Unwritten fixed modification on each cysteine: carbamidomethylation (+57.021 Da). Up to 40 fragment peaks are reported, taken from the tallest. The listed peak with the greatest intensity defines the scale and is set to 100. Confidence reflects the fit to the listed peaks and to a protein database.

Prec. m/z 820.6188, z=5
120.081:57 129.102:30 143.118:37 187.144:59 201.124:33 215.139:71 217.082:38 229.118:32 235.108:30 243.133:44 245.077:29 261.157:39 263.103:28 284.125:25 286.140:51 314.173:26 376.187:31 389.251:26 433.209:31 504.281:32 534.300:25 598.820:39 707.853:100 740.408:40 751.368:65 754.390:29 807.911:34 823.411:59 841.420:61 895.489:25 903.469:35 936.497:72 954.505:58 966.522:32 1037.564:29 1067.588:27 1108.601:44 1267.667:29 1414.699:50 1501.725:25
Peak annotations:
261.16: y2
389.25: y3
504.28: y4
740.41: y6
903.47: y7
1414.70: y12
707.85: y12^2+
1501.73: y13
751.37: y13^2+
807.91: y14^2+
754.39: b7
841.42: b8
954.51: b9
1067.59: b10
534.30: b10^2+
598.82: b11^2+
1267.67: b12
129.10: y1-H2O
823.41: b8-H2O
936.50: b9-H2O
143.12: a2
201.12: internal SI
215.14: internal LE-CO
217.08: internal ES
229.12: internal VE
235.11: internal DF-CO
243.13: internal LE
245.08: internal DE
263.10: internal DF
284.13: internal PAD
286.14: internal GID
314.17: internal LEA
376.19: internal FVE
433.21: internal GIDF
120.08: imm F
Interpretation: IGHFVEASILEAIGIDFIDESEVLSPADEVYHVDKNK [0.90]
Molecular formula: C185H284N44O61
Calculated monoisotopic mass: 4098.0474 Da
Precursor error: +2.5 ppm
Species: Treponema denticola
Measured neutral mass: 4098.058 Da
Order taken from the database: I1-A7, I13-V23, P26-V30, H32-V33, N36-K37

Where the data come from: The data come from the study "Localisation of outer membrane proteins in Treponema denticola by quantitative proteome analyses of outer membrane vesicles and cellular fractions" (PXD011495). Organism(s): Treponema denticola ATCC 35405. Sample details: strain: ATCC 35405. Protein cleavage by trypsin. Spectra were acquired by HCD fragmentation; the instrument was Q Exactive.